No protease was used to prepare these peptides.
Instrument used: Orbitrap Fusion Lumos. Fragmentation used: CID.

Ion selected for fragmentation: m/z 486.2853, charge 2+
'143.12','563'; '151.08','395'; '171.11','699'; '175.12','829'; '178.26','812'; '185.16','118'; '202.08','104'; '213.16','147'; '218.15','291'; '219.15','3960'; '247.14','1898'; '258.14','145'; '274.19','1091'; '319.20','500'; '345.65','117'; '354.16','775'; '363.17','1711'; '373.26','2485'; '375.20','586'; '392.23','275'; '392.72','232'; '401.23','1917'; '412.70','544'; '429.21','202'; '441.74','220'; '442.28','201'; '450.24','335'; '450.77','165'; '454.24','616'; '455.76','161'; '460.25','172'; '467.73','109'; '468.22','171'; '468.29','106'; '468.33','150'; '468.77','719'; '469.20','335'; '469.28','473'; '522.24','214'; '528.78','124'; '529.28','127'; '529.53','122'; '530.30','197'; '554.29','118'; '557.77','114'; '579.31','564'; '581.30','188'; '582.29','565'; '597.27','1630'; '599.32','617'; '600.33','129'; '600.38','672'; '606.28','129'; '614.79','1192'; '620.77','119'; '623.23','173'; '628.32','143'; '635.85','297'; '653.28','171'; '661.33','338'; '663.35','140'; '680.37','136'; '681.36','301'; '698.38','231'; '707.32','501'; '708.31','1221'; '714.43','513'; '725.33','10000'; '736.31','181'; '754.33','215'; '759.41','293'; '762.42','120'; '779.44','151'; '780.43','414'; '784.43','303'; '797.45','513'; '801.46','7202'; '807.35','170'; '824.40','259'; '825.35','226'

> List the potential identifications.
AVSNNIVVR
Confidence: very strong, 99%

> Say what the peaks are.
y1 +R = 175.12 | y2 +V = 274.19 | y3 +V = 373.26 | y5 +NI = 600.38 | y6 +N = 714.43 | y7 +S = 801.46 | y7++ = 401.23 | y8++ +V = 450.77 | b2 +AV = 171.11 | b3 +S = 258.14 | b6 +NNI = 599.32 | b7 +V = 698.38 | b8 +V = 797.45 | y4-H2O = 468.33 | y7-NH3 = 784.43 | y7-H2O++ = 392.23 | y7-NH3++ = 392.72 | b5-H2O = 468.22 | b5-NH3 = 469.20 | b6-H2O = 581.30 | b6-NH3 = 582.29 | b7-H2O = 680.37 | b7-NH3 = 681.36 | b8-H2O = 779.44 | b8-NH3 = 780.43 | a2 = 143.12 | internal SNNI = 429.21
Likely also present: FVQM(ox)MTAK (2+), giving y2 = 218.15 | b2 = 247.14 | y3 = 319.20 | b3 = 375.20 | y4 = 450.24 | b4 = 522.24 | y5 = 597.27 | b5 = 653.28 | y6 = 725.33 | b6 = 754.33 | y7 = 824.40